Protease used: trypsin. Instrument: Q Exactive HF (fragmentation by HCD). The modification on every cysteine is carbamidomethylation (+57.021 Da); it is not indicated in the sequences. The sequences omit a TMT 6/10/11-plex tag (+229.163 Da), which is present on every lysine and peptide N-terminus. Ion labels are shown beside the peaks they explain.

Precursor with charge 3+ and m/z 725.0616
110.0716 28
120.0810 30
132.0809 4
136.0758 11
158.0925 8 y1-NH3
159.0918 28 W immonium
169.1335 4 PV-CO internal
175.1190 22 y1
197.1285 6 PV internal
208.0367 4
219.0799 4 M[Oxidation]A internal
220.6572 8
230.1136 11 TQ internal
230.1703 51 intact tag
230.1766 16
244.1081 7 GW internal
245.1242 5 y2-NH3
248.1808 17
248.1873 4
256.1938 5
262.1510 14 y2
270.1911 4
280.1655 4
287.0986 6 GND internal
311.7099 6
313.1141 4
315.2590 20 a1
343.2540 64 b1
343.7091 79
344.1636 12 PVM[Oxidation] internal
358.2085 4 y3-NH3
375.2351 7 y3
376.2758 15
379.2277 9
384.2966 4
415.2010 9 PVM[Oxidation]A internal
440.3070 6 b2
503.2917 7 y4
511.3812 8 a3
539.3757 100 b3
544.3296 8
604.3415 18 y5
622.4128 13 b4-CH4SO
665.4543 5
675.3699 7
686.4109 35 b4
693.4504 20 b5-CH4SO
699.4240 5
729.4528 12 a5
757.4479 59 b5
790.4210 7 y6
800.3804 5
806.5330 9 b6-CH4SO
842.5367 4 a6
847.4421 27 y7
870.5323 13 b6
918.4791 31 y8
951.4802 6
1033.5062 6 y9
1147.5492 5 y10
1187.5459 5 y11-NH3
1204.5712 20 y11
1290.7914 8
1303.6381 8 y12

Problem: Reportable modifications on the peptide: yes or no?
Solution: Yes, the peptide is modified: oxidation on M4.

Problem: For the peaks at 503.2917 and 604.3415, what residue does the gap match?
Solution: gap=101.0498; residue=threonine (T); residue mass=101.0477

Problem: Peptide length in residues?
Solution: The peptide has 18 residues.

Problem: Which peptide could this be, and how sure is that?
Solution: IPVM[Oxidation]ALVGNDAGWTQISR, 0.99

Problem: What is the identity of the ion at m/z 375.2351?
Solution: The ion observed at m/z 375.2351 is y3. It represents the last 3 residues (ISR), charge 1+.

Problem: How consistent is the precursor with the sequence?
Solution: The calculated value is m/z 725.0594, and the resulting error is +3.0 ppm.

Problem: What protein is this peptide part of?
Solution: 2-hydroxyacyl-CoA lyase 2 (ILVBL, A1L0T0), residues 539 to 556.

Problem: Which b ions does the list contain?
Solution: b1, b2, b3, b4, b5 and b6.